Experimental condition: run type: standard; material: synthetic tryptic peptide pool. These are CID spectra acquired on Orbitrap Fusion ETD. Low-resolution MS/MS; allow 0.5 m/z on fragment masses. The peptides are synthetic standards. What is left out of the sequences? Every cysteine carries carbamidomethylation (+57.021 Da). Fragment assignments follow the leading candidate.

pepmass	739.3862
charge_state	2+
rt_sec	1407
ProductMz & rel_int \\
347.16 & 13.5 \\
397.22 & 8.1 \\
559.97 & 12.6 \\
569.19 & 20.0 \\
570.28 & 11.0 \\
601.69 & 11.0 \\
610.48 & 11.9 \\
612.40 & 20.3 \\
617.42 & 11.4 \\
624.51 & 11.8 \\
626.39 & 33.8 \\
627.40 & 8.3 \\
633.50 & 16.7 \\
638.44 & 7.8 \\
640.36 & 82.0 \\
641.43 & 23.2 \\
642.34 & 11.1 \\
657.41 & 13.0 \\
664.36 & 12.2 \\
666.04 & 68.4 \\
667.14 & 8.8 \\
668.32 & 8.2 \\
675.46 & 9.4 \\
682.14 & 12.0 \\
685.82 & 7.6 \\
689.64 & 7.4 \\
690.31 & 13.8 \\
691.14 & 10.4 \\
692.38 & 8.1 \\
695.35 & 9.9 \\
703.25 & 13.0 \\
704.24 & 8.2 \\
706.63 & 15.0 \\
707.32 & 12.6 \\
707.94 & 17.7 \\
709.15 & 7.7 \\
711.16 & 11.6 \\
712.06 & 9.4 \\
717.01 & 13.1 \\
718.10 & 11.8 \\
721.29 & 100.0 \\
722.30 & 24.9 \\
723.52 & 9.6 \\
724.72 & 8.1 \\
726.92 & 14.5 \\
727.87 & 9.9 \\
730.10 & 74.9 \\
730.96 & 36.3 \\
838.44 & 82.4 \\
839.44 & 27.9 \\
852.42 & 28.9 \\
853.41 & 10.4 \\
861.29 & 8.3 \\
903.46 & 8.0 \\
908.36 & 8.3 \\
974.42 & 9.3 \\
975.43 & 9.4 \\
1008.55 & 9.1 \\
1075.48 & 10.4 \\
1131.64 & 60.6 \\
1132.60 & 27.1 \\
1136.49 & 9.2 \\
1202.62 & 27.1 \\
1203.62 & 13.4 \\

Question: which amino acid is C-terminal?
Glutamate, E.

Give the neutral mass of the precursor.
Result 1476.758 Da; calc: (m/z − 1.00728) × 2.

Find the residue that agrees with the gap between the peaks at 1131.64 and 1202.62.
Subtraction gives 70.98, which matches the residue mass of alanine (A) (71.04).

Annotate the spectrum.
347.16 y3, 626.39 b5, 627.40 b5 13C, 633.50 y11 2+, 640.36 y6, 641.43 y6 13C, 666.04 b12 2+, 689.64 y12 2+, 730.10 p-H2O 2+, 838.44 b7, 839.44 b7 13C, 852.42 y8, 853.41 y8 13C, 1008.55 y9, 1131.64 b10, 1132.60 b10 13C, 1136.49 y10, 1202.62 b11, 1203.62 b11 13C

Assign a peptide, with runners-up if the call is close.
{"VIEQRPDPPVAQE": 0.99}

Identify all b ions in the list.
b5, b7, b10, b11 and b12.

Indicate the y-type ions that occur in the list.
y3, y6, y8, y9, y10, y11 and y12.

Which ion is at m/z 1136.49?
The ion y10 accounts for m/z 1136.49: the last 10 residues (QRPDPPVAQE), charge 1+.